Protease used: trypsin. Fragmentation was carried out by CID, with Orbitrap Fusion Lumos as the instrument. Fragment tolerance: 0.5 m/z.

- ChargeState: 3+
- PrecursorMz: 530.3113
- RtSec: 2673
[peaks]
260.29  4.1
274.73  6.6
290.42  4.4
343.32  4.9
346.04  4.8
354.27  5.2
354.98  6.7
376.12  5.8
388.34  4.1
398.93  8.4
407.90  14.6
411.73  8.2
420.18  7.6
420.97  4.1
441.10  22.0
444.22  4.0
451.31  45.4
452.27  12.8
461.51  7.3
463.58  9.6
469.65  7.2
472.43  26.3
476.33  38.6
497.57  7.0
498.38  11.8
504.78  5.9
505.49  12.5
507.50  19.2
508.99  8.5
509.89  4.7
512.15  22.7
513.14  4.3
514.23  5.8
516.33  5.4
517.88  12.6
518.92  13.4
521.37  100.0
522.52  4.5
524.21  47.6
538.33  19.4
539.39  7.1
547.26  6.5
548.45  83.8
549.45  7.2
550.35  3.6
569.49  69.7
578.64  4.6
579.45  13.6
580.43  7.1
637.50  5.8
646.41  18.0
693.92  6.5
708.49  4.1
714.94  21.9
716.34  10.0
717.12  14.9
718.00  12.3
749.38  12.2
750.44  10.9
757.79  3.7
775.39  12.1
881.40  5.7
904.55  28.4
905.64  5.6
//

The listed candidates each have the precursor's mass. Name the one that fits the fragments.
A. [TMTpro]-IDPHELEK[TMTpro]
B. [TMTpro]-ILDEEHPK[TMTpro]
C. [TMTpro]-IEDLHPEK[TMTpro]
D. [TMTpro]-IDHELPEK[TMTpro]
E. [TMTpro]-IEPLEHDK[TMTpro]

Select B ([TMTpro]-ILDEEHPK[TMTpro]). The b and y ions that match come to 7 for A, 11 for B, 9 for C, 5 for D and 6 for E.

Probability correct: 95%
Fragment ions: 451.31 -> y1 +K[TMTpro] | 548.45 -> y2 +P | 407.90 -> y4²⁺ +EH | 472.43 -> y5²⁺ +E | 646.41 -> b3 +[TMTpro]-ILD | 775.39 -> b4 +E | 388.34 -> b4²⁺ | 904.55 -> b5 +E | 521.37 -> b6²⁺ +H | 569.49 -> b7²⁺ +P | 398.93 -> y4-H2O²⁺ | 524.21 -> p-H2O³⁺ | 452.27 -> y1+i | 549.45 -> y2+i | 905.64 -> b5+i